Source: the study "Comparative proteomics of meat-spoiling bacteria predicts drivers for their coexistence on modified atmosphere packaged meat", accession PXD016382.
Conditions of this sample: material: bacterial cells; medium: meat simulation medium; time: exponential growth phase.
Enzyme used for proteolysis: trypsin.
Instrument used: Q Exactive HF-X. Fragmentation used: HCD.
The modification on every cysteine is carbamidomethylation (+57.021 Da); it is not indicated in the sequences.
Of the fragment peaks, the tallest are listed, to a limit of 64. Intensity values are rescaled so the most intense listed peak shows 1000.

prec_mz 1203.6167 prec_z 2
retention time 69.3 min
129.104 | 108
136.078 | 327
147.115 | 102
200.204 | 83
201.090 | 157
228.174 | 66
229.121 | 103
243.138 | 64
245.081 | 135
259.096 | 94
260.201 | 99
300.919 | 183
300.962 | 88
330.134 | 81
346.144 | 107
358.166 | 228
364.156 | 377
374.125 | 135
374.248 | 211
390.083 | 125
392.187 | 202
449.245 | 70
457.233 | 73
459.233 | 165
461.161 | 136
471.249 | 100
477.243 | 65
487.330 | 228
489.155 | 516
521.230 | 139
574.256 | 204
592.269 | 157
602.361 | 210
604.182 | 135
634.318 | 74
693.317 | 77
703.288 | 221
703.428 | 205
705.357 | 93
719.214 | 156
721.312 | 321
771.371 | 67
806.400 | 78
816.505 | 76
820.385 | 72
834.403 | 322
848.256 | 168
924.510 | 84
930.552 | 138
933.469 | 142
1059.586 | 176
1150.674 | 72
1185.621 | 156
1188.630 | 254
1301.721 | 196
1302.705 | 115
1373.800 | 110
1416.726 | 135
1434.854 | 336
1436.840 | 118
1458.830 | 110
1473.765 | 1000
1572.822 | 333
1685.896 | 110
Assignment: EAYLDELVGDIEENLTDLNIK (very strong)
Elemental formula: C105H168N24O40 | Theoretical neutral mass: 2405.1850 Da | Precursor error: +14.1 ppm | Explained intensity: 65% | From protein: GTP pyrophosphokinase (rsh, A0A1D2KV69) | Residues: 215-235 | Organism: Brochothrix thermosphacta
Fragment matches:
mz,ion
1473.77,y_13
364.16,b_3
1572.82,y_14
136.08,imm(Y)
834.40,b_7
721.31,b_6
1188.63,y_10
487.33,y_4
358.17,int LDE
374.25,y_3
602.36,y_5
574.26,b_5-H2O
392.19,int YLD
1301.72,y_11
1059.59,y_9
459.23,b_4-H2O
201.09,b_2
592.27,b_5
933.47,b_8
521.23,int YLDE
930.55,y_8
1416.73,y_12
245.08,int DE
129.10,y_1-H2O
346.14,b_3-H2O
229.12,int LD
147.12,y_1
471.25,int LDEL
260.20,y_2
259.10,int EE
806.40,a_7
693.32,a_6
816.51,y_7
457.23,int DELV
449.25,a_4
477.24,b_4
243.14,int EL